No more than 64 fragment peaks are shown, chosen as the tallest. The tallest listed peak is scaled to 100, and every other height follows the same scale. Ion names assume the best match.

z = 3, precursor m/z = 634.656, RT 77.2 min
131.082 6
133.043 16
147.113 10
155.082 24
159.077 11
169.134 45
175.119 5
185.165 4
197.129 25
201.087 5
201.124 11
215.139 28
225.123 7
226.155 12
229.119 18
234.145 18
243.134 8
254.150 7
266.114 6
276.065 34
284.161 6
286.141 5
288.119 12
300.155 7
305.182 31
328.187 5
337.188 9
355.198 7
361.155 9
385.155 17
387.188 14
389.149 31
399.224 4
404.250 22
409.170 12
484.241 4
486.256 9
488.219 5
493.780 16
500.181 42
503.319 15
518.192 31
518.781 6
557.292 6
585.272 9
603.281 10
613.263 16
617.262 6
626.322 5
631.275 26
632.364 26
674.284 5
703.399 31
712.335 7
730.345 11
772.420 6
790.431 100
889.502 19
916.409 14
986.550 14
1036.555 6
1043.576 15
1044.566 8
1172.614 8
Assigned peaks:
- 147.11: y1
- 234.15: y2
- 305.18: y3
- 404.25: y4
- 503.32: y5
- 632.36: y6
- 703.40: y7
- 790.43: y8
- 889.50: y9
- 986.55: y10
- 493.78: y10(2+)
- 1043.58: y11
- 1172.61: y12
- 243.13: b2
- 518.19: b4
- 631.28: b5
- 730.35: b6
- 916.41: b8
- 772.42: y8-H2O
- 225.12: b2-H2O
- 385.16: b3-H2O
- 500.18: b4-H2O
- 613.26: b5-H2O
- 712.34: b6-H2O
- 215.14: a2
- 603.28: a5
- 131.08: int(SA-CO)
- 155.08: int(GP)
- 159.08: int(SA)
- 169.13: int(PV-CO)
- 197.13: int(PV)
- 201.09: int(AE)
- 201.12: int(DI-CO)
- 229.12: int(DI)
- 254.15: int(GPV)
- 276.07: int(C(+57.02)D)
- 284.16: int(PVS)
- 286.14: int(VEG)
- 288.12: int(SAE)
- 300.16: int(AEV)
- 328.19: int(DIV)
- 355.20: int(PVSA)
- 387.19: int(VSAE)
- 389.15: int(IC(+57.02)D)
- 399.22: int(IVEG)
- 484.24: int(PVSAE)
- 488.22: int(C(+57.02)DIV)
- 133.04: immonium C(cam)
ID: EIC(+57.02)DIVEGPVSAEVVASK
Est. probability: 99%
Mods: carbamidomethylation on C3; Explained intensity: 88%; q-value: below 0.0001; Observed mass: 1900.946 Da; Order not shown by the fragments: E1-I2, C3-D4

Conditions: Sample organism: Paracoccus denitrificans PD1222. Sample details: strain: PD1222; material: cells; time: mid-exponential phase; extract: SDS lysate, tryptic peptides (SP3). Proteolysis: trypsin. For these measurements the instrument was Q Exactive.